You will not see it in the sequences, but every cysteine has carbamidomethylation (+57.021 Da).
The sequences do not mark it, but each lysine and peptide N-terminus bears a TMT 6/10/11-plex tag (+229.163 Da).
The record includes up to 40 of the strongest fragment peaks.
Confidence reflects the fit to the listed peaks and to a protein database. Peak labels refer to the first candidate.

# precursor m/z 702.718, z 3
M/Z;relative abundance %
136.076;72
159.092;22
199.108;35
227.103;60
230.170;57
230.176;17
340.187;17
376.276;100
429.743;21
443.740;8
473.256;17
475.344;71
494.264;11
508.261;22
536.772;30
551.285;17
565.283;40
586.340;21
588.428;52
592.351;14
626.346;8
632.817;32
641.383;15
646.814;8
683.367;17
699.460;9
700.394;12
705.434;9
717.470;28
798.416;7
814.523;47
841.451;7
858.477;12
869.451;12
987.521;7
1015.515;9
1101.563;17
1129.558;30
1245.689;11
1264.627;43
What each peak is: y1 +K = 376.276; y2 +V = 475.344; y3 +I = 588.428; y4 +E = 717.470; y5 +P = 814.523; b5 = 700.394; b6^2 +W = 443.740; b7 +E = 1015.515; b7^2 = 508.261; b8^2 +G = 536.772; b9 +G = 1129.558; b9^2 = 565.283; b10^2 +Y = 646.814; y4-18 = 699.460; b4-17 = 626.346; b5-17 = 683.367; b6-17 = 869.451; a7 = 987.521; a9 = 1101.563; int PE-28 = 199.108; int PE = 227.103; int PEI = 340.187; Imm-Y = 136.076; Imm-W = 159.092; cleaved tag = 230.170
Proposed sequence: RGEAGWEGGYPEIVK
How sure: 0.99
Molecular formula: C90[13C]8H150N22[15N]2O27; Theoretical neutral mass: 2105.1311 Da; Share of listed intensity explained: 76%; Bonds covered: 10 of 14; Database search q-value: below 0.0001; Residues the ladder does not order: R1-G5

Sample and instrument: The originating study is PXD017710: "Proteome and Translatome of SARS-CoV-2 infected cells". The sample was sourced from Homo sapiens. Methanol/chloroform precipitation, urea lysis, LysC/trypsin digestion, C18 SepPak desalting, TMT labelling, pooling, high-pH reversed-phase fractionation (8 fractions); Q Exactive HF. Recorded for this sample: run type: fraction series; material: cells; fraction: 3. Protein cleavage by trypsin. Acquisition: HCD on Q Exactive HF.